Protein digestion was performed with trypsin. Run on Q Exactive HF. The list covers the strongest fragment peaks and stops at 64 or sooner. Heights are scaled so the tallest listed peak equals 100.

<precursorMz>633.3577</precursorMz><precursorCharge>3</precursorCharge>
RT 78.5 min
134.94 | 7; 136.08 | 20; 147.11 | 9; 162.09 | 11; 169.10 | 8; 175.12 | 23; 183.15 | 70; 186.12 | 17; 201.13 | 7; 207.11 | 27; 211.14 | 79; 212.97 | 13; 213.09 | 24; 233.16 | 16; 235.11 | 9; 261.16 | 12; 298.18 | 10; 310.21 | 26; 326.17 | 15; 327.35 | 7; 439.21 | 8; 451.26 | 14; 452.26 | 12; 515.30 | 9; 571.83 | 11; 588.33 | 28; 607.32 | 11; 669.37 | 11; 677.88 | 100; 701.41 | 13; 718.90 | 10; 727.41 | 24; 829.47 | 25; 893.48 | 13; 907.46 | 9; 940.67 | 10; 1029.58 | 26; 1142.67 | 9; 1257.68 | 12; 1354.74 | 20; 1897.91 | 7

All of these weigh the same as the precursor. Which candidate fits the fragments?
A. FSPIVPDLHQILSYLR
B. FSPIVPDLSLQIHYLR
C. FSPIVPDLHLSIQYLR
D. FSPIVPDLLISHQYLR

B = FSPIVPDLSLQIHYLR.

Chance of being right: 99%
Annotated peaks: {"Y immonium": 136.08, "y1": 175.12, "int. PI-CO": 183.15, "int. LS": 201.13, "a2": 207.11, "int. PI": 211.14, "int. PD": 213.09, "b2": 235.11, "int. SPI": 298.18, "int. PIV": 310.21, "int. PDL": 326.17, "y3": 451.26, "y8^2+": 515.30, "y9^2+": 571.83, "y4": 588.33, "y11-NH3^2+": 669.37, "y11^2+": 677.88, "y5": 701.41, "y12-NH3^2+": 718.90, "y12^2+": 727.41, "y6": 829.47, "y8": 1029.58, "y9": 1142.67, "y10": 1257.68, "y11": 1354.74}